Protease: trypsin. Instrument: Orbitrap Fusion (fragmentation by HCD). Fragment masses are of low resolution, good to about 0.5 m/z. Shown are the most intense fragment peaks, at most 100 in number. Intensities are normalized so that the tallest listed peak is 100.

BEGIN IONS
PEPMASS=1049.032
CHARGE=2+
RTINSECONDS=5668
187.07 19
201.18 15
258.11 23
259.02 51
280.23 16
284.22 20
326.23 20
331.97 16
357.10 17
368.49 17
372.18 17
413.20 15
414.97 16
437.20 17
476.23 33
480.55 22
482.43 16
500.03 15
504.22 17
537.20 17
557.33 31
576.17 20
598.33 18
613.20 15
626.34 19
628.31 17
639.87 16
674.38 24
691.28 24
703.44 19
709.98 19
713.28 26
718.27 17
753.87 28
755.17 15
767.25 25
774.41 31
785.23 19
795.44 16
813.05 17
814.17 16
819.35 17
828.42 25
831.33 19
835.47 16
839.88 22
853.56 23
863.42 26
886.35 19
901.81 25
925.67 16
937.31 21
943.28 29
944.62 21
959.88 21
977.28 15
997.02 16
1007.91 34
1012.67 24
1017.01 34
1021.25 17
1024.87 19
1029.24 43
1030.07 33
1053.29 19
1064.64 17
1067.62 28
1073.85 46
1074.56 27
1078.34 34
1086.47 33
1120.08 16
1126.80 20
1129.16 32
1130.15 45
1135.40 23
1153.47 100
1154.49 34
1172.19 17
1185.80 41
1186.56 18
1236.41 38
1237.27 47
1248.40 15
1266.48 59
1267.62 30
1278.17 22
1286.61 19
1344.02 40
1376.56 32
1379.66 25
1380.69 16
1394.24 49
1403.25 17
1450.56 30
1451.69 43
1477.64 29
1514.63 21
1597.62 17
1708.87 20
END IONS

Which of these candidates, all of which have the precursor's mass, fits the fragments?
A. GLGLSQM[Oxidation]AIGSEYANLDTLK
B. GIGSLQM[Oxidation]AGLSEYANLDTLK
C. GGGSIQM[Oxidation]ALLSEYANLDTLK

C, GGGSIQM[Oxidation]ALLSEYANLDTLK. Per candidate, the matched b and y ions number 8 for A, 10 for B and 17 for C.

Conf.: near certain
Fragment annotation: b4 at 259.02, b5 at 372.18, y4 at 476.23, b6 at 500.03, y6 at 703.44, b8 at 718.27, y7 at 774.41, b9 at 831.33, y15²⁺ at 863.42, y8 at 937.31, y10 at 1153.47, y10 M+1 at 1154.49, y11 at 1266.48, y11 M+1 at 1267.62, b14-H2O at 1376.56, y12 at 1379.66, y12 M+1 at 1380.69, y13 at 1450.56, y14 at 1597.62